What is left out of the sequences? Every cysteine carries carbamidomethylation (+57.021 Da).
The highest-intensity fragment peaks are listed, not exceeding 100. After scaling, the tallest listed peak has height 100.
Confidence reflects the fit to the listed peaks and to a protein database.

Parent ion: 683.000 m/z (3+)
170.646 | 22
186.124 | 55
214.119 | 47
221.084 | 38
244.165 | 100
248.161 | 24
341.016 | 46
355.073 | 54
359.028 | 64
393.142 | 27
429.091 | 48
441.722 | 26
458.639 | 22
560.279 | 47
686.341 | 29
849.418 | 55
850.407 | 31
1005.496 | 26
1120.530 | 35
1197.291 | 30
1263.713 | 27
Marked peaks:
186.124 b3 2+
244.165 y2
393.142 int YND
686.341 y6
849.418 y7
1005.496 y9
1120.530 y10
ID: KKNDNNNVDGVYNDNVPK
ID confidence: 90%
Modified residues: none | Molecular formula: C85H135N27O32 | Share of listed intensity explained: 38%

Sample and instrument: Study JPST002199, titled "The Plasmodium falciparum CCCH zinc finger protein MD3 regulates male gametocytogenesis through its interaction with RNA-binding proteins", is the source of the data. Sample details: organism: Plasmodium falciparum. Proteolytic enzyme: trypsin. The method of fragmentation was HCD.